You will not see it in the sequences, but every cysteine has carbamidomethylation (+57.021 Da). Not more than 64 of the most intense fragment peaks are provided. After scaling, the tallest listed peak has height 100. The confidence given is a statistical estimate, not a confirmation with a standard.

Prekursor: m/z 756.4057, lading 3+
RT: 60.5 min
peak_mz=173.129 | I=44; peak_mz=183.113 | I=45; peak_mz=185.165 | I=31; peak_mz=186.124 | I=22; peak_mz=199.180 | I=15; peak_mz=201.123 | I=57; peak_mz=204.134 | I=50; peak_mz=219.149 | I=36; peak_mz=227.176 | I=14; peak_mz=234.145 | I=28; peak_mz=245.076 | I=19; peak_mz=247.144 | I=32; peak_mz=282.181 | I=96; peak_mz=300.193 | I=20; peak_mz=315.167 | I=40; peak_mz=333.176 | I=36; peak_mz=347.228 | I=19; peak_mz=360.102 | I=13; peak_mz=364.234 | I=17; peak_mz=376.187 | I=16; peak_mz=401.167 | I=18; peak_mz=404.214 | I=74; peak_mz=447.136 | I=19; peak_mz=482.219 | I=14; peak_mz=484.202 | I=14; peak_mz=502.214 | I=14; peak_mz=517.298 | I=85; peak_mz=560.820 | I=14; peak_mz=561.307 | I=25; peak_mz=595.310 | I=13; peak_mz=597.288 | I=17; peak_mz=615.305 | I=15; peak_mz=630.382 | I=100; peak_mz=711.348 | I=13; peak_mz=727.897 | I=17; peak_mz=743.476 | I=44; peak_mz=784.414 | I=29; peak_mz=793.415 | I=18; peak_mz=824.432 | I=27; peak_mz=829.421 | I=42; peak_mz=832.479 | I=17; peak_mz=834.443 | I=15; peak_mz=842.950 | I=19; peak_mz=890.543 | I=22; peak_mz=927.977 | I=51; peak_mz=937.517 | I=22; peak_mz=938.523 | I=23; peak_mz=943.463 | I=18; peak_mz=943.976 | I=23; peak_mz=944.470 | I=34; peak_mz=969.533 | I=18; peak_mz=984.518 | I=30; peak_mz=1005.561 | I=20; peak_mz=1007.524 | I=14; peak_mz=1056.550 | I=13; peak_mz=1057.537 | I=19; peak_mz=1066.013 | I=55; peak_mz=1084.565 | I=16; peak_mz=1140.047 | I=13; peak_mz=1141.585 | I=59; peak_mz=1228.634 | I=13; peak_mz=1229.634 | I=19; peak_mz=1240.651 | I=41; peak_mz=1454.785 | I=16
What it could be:
1. VTVIGDDITIVGN[+0.9840]HGSEIVISK - almost certain
Precursor error: -4.6 ppm | Intensity explained: 32% | Cleavages seen: 11 of 21 | Protein's organism: Psylliodes chrysocephalus | Order not fixed by the main ion series: V1-T2, G5-I8, T9-I10, G15-V19, S21-K22
Ions assigned: {"173.129": "a2", "183.113": "b2-H2O", "201.123": "b2", "234.145": "y2", "282.181": "b3-H2O", "300.193": "b3", "347.228": "y3", "401.167": "int IGDD", "727.897": "y14^2", "832.479": "y8", "927.977": "y18^2", "969.533": "y9", "984.518": "y19^2", "1084.565": "y10", "1141.585": "y11", "1240.651": "y12", "1454.785": "y14"}

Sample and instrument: Species: Psylliodes chrysocephalus. Digest: trypsin. Spectra from Q Exactive, fragmentation method HCD.